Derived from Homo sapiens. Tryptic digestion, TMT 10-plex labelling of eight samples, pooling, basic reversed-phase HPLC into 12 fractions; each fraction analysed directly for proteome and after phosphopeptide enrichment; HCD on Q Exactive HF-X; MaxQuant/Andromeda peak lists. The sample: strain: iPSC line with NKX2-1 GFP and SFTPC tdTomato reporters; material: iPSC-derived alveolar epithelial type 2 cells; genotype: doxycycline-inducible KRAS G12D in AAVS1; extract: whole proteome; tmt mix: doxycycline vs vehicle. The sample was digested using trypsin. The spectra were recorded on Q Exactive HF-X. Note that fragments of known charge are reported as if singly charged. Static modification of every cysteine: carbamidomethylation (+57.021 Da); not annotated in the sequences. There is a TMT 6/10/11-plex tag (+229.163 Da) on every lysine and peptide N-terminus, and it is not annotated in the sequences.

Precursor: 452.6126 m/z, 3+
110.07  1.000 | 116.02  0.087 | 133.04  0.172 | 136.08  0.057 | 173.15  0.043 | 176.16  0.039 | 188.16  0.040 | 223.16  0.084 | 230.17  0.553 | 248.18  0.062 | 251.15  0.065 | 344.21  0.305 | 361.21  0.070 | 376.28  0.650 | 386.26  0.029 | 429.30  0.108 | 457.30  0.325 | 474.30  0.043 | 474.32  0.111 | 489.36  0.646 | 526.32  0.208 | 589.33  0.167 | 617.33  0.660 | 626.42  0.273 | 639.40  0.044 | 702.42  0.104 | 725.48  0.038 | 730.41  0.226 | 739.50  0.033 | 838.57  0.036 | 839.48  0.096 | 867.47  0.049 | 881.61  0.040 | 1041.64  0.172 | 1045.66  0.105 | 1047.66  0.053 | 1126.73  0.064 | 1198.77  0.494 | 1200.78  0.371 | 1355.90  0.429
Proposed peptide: NLCLHLK
Confidence: 99%
Mods: only the fixed ones
Precursor error: -0.1 ppm
Share of listed intensity explained: 68%
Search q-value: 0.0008
Measured neutral mass: 1354.816 Da
Peaks accounted for:
- 110.07: Imm-H
- 133.04: Imm-C(cam)
- 223.16: internal-LH-CO
- 230.17: whole tag
- 251.15: internal-LH
- 344.21: b1
- 376.28: y1
- 429.30: a2
- 457.30: b2
- 489.36: y2
- 589.33: a3
- 617.33: b3
- 626.42: y3
- 702.42: a4
- 730.41: b4
- 739.50: y4
- 839.48: a5
- 867.47: b5